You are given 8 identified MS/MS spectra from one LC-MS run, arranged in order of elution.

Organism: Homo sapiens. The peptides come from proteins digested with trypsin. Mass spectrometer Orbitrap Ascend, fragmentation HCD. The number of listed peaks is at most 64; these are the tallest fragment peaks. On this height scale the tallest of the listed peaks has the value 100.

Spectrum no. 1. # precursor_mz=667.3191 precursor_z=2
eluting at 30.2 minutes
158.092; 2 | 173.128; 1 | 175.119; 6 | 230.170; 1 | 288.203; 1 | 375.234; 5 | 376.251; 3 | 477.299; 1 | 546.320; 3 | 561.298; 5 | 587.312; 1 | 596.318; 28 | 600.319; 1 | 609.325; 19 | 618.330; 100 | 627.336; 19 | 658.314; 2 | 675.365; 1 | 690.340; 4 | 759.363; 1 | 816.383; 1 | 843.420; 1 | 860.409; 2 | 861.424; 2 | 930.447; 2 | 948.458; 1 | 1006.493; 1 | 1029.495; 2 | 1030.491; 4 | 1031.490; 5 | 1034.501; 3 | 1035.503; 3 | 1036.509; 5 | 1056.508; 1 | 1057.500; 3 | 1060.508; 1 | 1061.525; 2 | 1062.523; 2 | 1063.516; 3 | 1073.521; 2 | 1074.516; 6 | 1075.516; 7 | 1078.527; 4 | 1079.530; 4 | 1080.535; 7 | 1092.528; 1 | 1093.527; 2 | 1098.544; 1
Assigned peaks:
m/z 175.119: y1+
m/z 288.203: y2+
m/z 375.234: y3+
m/z 561.298: y5+
m/z 690.340: y6+
m/z 376.251: b1+
m/z 477.299: b2+
m/z 158.092: y1-NH3+
m/z 759.363: y7-H3PO4+
m/z 860.409: y8-H3PO4+
m/z 546.320: b3-H3PO4+
m/z 675.365: b4-H3PO4+
m/z 861.424: b6-H3PO4+
m/z 948.458: b7-H3PO4+
m/z 618.330: precursor-H3PO4++
m/z 658.314: precursor-H2O++
Leading candidate: (tmtpro)-ATS(ph)EGESLR, probability 99%
Bond coverage: 7 of 8 | Source protein: Striated muscle preferentially expressed protein kinase (SPEG, Q15772)

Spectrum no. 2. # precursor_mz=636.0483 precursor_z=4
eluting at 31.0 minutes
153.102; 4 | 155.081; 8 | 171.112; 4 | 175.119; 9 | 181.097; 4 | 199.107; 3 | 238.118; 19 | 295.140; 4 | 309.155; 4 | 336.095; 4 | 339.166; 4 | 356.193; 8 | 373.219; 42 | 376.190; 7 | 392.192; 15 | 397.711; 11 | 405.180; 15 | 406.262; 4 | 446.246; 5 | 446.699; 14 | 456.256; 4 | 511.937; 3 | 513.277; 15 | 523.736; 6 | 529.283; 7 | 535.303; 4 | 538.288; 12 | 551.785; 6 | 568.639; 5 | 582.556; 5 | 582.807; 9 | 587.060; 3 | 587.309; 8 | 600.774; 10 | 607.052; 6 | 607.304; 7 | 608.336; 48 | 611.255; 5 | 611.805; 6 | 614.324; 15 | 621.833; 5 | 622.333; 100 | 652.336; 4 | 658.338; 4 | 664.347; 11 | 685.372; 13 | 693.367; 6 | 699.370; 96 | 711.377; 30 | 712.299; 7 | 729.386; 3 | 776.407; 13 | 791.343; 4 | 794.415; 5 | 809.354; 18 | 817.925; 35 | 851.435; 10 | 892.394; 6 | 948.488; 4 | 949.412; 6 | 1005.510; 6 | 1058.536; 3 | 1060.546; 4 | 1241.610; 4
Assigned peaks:
m/z 175.119: y1+
m/z 373.219: y3+
m/z 611.255: y5+
m/z 712.299: y6+
m/z 809.354: y7+
m/z 405.180: y7++
m/z 406.262: b1+
m/z 535.303: b2+
m/z 664.347: b3+
m/z 446.246: b5++
m/z 538.288: b7++
m/z 622.333: b9++
m/z 699.370: b11++
m/z 776.407: b13++
m/z 356.193: y3-NH3+
m/z 456.256: y4-H3PO4+
m/z 513.277: y5-H3PO4+
m/z 614.324: y6-H3PO4+
m/z 711.377: y7-H3PO4+
m/z 791.343: y7-H2O+
m/z 892.394: y8-H3PO4+
m/z 446.699: y8-H3PO4++
m/z 949.412: y9-H3PO4+
m/z 523.736: y10-H3PO4++
m/z 600.774: y12-H3PO4++
m/z 1058.536: b7-NH3+
m/z 529.283: b7-H2O++
m/z 817.925: b14-H3PO4++
m/z 155.081: internal-PG
m/z 171.112: internal-PT-CO
m/z 181.097: internal-PT-H2O
m/z 199.107: internal-PT
m/z 309.155: internal-PGPG
m/z 336.095: internal-PGT(ph)
Leading candidate: (tmtpro)-TEEARPSPAPGPGT(ph)PTGT(ph)PTR, probability 99%
Bond coverage: 13 of 20 | Source protein: TBC1 domain family member 10B (TBC1D10B, Q4KMP7)

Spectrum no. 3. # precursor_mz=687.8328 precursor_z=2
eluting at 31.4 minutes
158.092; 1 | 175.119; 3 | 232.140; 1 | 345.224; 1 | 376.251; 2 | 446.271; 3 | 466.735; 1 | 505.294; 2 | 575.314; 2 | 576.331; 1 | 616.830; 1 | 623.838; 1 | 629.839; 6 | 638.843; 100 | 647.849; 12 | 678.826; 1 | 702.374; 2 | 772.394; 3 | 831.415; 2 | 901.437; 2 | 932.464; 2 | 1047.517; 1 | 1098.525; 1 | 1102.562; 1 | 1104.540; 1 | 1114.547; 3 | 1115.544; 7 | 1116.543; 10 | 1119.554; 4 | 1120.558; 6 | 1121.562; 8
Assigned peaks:
m/z 175.119: y1+
m/z 232.140: y2+
m/z 345.224: y3+
m/z 446.271: y4+
m/z 575.314: y5+
m/z 376.251: b1+
m/z 505.294: b2+
m/z 576.331: b3+
m/z 158.092: y1-NH3+
m/z 772.394: y8-H3PO4+
m/z 901.437: y9-H3PO4+
m/z 702.374: b5-H3PO4+
m/z 831.415: b6-H3PO4+
m/z 932.464: b7-H3PO4+
m/z 1102.562: b9-H3PO4+
m/z 638.843: precursor-H3PO4++
m/z 678.826: precursor-H2O++
Leading candidate: (tmtpro)-AEAGS(ph)ETLGR, probability 99%
Bond coverage: 8 of 9 | Source protein: Protein TASOR 2 (TASOR2, Q5VWN6)

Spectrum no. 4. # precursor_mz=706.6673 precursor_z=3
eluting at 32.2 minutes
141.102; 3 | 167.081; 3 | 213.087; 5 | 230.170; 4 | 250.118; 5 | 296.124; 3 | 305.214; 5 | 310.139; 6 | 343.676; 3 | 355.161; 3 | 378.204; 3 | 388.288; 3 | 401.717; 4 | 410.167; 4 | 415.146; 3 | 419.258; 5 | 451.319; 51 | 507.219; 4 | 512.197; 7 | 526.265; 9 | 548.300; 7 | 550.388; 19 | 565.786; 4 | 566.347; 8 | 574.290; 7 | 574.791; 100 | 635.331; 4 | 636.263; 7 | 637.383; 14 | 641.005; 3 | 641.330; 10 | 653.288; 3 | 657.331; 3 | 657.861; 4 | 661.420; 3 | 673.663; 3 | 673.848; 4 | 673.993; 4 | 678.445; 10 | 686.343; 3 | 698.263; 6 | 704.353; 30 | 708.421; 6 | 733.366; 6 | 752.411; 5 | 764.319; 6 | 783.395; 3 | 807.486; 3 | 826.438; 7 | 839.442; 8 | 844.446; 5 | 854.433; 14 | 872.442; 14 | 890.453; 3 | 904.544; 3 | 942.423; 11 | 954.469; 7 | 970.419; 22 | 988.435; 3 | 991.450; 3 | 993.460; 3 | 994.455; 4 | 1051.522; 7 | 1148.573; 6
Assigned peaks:
m/z 451.319: y1+
m/z 566.347: y2+
m/z 637.383: y3+
m/z 752.411: y4+
m/z 839.442: y5+
m/z 954.469: y6+
m/z 1051.522: y7+
m/z 526.265: y7++
m/z 1148.573: y8+
m/z 574.791: y8++
m/z 419.258: b1+
m/z 548.300: b2+
m/z 635.331: b3+
m/z 970.419: b6+
m/z 565.786: y8-H2O++
m/z 704.353: b4-H3PO4+
m/z 872.442: b6-H3PO4+
m/z 942.423: a6+
m/z 213.087: internal-PD
m/z 310.139: internal-PPD
m/z 415.146: internal-PDSD
m/z 512.197: internal-PPDSD
m/z 305.214: intact tag
Leading candidate: (tmtpro)-NESS(ph)PAPPDSDADK(tmtpro), probability 98%
Bond coverage: 11 of 13 | Source protein: Nonsense-mediated mRNA decay factor SMG8 (SMG8, Q8ND04)

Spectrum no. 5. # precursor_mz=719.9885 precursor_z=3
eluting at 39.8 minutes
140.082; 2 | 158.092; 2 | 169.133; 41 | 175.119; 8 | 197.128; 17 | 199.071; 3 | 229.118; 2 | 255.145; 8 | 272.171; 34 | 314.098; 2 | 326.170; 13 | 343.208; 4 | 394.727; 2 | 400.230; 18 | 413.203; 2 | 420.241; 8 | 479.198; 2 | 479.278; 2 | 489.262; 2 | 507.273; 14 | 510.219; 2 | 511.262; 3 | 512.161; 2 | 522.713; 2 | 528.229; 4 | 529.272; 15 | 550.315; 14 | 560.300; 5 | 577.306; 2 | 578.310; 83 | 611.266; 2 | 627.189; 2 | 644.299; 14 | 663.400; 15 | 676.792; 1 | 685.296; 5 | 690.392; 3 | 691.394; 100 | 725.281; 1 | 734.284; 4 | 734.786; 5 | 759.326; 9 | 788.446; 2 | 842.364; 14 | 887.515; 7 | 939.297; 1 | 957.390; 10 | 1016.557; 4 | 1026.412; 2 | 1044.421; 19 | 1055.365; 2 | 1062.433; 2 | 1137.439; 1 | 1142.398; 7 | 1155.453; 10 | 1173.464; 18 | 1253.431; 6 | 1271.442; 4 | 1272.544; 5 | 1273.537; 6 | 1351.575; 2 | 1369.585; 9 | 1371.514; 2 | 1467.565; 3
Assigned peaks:
m/z 175.119: y1+
m/z 272.171: y2+
m/z 343.208: y3+
m/z 400.230: y4+
m/z 529.272: y5+
m/z 644.299: y6+
m/z 759.326: y7+
m/z 1055.365: y9+
m/z 1142.398: y10+
m/z 1271.442: y11+
m/z 1467.565: y13+
m/z 734.284: y13++
m/z 420.241: b1+
m/z 507.273: b2+
m/z 578.310: b3+
m/z 691.394: b4+
m/z 788.446: b5+
m/z 887.515: b6+
m/z 1016.557: b7+
m/z 158.092: y1-NH3+
m/z 255.145: y2-NH3+
m/z 511.262: y5-H2O+
m/z 842.364: y8-H3PO4+
m/z 957.390: y9-H3PO4+
m/z 479.198: y9-H3PO4++
m/z 1044.421: y10-H3PO4+
m/z 522.713: y10-H3PO4++
m/z 1173.464: y11-H3PO4+
m/z 1253.431: y11-H2O+
m/z 1369.585: y13-H3PO4+
m/z 685.296: y13-H3PO4++
m/z 725.281: y13-H2O++
m/z 489.262: b2-H2O+
m/z 560.300: b3-H2O+
m/z 479.278: a2+
m/z 550.315: a3+
m/z 663.400: a4+
m/z 169.133: internal-PV-CO
m/z 197.128: internal-PV
m/z 229.118: internal-VE
m/z 326.170: internal-PVE
m/z 413.203: internal-PVES
m/z 528.229: internal-PVESD
m/z 734.786: y13++ isotope
Leading candidate: (tmtpro)-DSAIPVESDT(ph)DDEGAPR, probability 99%
Bond coverage: 15 of 16 | Source protein: 60S ribosomal export protein NMD3 (NMD3, Q96D46)

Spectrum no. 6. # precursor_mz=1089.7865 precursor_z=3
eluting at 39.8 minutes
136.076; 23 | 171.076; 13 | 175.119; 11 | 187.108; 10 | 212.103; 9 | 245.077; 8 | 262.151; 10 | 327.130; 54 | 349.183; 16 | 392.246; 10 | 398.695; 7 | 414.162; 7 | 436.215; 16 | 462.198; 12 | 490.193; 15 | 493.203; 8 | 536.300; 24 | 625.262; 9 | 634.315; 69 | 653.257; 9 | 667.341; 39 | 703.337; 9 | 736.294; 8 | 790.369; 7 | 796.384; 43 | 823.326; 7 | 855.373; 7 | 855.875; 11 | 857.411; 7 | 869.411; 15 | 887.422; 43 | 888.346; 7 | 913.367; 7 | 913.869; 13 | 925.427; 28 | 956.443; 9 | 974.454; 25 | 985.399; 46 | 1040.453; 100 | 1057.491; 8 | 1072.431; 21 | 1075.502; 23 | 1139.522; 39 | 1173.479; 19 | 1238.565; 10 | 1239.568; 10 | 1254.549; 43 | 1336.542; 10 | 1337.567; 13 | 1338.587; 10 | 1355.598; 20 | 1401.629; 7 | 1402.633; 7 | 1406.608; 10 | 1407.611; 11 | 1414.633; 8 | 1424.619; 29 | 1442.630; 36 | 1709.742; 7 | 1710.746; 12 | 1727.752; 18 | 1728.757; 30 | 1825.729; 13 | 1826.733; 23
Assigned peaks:
m/z 175.119: y1+
m/z 262.151: y2+
m/z 349.183: y3+
m/z 436.215: y4+
m/z 634.315: y6+
m/z 888.346: y8+
m/z 985.399: y9+
m/z 493.203: y9++
m/z 1072.431: y10+
m/z 1173.479: y11+
m/z 1336.542: y12+
m/z 1825.729: y17+
m/z 913.367: y17++
m/z 392.246: b1+
m/z 536.300: b3+
m/z 667.341: b4+
m/z 796.384: b5+
m/z 925.427: b6+
m/z 1040.453: b7+
m/z 1139.522: b8+
m/z 1254.549: b9+
m/z 1355.598: b10+
m/z 1442.630: b11+
m/z 703.337: y7-H3PO4+
m/z 790.369: y8-H3PO4+
m/z 887.422: y9-H3PO4+
m/z 974.454: y10-H3PO4+
m/z 1075.502: y11-H3PO4+
m/z 1238.565: y12-H3PO4+
m/z 1401.629: y13-H3PO4+
m/z 1727.752: y17-H3PO4+
m/z 1424.619: b11-H2O+
m/z 1414.633: a11+
m/z 212.103: internal-PGG
m/z 245.077: internal-ED
m/z 327.130: internal-PGGD
m/z 490.193: internal-PGGDY
m/z 653.257: internal-PGGDYY
m/z 136.076: immonium Y
m/z 913.869: y17++ isotope
m/z 1239.568: y12-H3PO4+ isotope
m/z 1402.633: y13-H3PO4+ isotope
m/z 1728.757: y17-H3PO4+ isotope
m/z 1826.733: y17+ isotope
Leading candidate: (tmtpro)-SGSMEEDVDTSPGGDYYTSPSS(ph)PTSSSR, probability 95%
Bond coverage: 20 of 27 | Source protein: Nuclear factor 1 C-type (NFIC, P08651)

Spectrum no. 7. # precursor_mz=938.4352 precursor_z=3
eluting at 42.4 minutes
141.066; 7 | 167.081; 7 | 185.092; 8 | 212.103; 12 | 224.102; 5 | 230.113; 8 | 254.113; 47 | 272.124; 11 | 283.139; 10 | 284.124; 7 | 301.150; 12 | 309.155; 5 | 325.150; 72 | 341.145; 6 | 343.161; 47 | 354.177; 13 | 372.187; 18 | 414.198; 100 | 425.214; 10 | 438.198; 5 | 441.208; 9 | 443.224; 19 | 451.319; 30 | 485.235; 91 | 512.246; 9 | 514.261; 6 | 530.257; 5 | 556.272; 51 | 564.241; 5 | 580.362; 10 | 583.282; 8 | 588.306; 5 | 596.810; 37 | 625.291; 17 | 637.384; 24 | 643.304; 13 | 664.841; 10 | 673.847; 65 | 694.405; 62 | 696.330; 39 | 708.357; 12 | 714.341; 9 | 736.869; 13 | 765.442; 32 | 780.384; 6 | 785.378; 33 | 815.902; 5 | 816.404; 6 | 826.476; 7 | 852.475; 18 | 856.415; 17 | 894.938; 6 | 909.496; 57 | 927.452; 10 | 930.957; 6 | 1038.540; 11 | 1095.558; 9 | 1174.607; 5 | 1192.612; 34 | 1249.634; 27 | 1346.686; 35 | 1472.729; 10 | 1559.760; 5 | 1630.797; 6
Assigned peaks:
m/z 451.319: y1+
m/z 580.362: y2+
m/z 637.384: y3+
m/z 694.405: y4+
m/z 765.442: y5+
m/z 852.475: y6+
m/z 909.496: y7+
m/z 1038.540: y8+
m/z 1095.558: y9+
m/z 1192.612: y10+
m/z 596.810: y10++
m/z 1249.634: y11+
m/z 1346.686: y12+
m/z 673.847: y12++
m/z 185.092: b2+
m/z 272.124: b3+
m/z 343.161: b4+
m/z 414.198: b5+
m/z 485.235: b6+
m/z 556.272: b7+
m/z 643.304: b8+
m/z 714.341: b9+
m/z 785.378: b10+
m/z 856.415: b11+
m/z 927.452: b12+
m/z 1174.607: y10-H2O+
m/z 664.841: y12-H2O++
m/z 708.357: y13-H3PO4++
m/z 1472.729: y14-H3PO4+
m/z 736.869: y14-H3PO4++
m/z 1559.760: y15-H3PO4+
m/z 780.384: y15-H3PO4++
m/z 1630.797: y16-H3PO4+
m/z 815.902: y16-H3PO4++
m/z 894.938: y18-H3PO4++
m/z 167.081: b2-H2O+
m/z 254.113: b3-H2O+
m/z 325.150: b4-H2O+
m/z 625.291: b8-H2O+
m/z 696.330: b9-H2O+
m/z 212.103: internal-GPG
m/z 230.113: internal-ASA
m/z 284.124: internal-PGE
m/z 301.150: internal-ASAA
m/z 309.155: internal-PGPG
m/z 341.145: internal-GPGE
m/z 438.198: internal-PGPGE
m/z 816.404: y16-H3PO4++ isotope
Leading candidate: (ac)-AASAAAASAAAASAASGS(ph)PGPGEGSAGGEK(tmtpro), probability 95%
Bond coverage: 23 of 29 | Source protein: Transcription intermediary factor 1-beta (TRIM28, Q13263)

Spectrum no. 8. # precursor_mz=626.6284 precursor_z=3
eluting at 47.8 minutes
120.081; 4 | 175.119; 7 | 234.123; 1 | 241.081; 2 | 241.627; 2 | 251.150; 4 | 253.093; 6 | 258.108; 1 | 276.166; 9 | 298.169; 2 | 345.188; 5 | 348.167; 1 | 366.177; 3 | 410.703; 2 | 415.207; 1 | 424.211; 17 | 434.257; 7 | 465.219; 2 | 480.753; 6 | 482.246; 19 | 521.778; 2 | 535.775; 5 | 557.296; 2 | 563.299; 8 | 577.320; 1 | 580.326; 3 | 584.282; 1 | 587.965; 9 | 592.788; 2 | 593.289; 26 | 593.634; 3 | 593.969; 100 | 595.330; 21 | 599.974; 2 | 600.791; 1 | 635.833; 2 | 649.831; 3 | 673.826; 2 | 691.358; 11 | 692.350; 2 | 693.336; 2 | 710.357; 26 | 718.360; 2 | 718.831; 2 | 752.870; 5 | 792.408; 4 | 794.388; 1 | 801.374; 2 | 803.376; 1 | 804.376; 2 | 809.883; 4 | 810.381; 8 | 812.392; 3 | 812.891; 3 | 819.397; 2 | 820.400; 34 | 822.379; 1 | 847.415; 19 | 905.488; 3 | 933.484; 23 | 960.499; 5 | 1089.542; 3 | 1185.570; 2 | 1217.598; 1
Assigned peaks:
m/z 175.119: y1+
m/z 276.166: y2+
m/z 434.257: b1+
m/z 563.299: b2+
m/z 691.358: b3+
m/z 820.400: b4+
m/z 933.484: b5+
m/z 535.775: b6++
m/z 1185.570: b7+
m/z 593.289: b7++
m/z 649.831: b8++
m/z 718.360: b9++
m/z 345.188: y3-H3PO4+
m/z 482.246: y4-H3PO4+
m/z 241.627: y4-H3PO4++
m/z 595.330: y5-H3PO4+
m/z 298.169: y5-H3PO4++
m/z 710.357: y6-H3PO4+
m/z 847.415: y7-H3PO4+
m/z 424.211: y7-H3PO4++
m/z 960.499: y8-H3PO4+
m/z 480.753: y8-H3PO4++
m/z 1089.542: y9-H3PO4+
m/z 1217.598: y10-H3PO4+
m/z 673.826: y11-H3PO4++
m/z 803.376: b4-NH3+
m/z 584.282: b7-H2O++
m/z 752.870: b10-H3PO4++
m/z 792.408: a4+
m/z 905.488: a5+
m/z 593.969: precursor-H3PO4+++
m/z 251.150: internal-LH
m/z 253.093: internal-HD
m/z 258.108: internal-EQ
m/z 366.177: internal-LHD
Leading candidate: (tmtpro)-EEQELHDIHS(ph)TR, probability 99%
Bond coverage: 11 of 11 | Source protein: Neuronal membrane glycoprotein M6-a (GPM6A, P51674)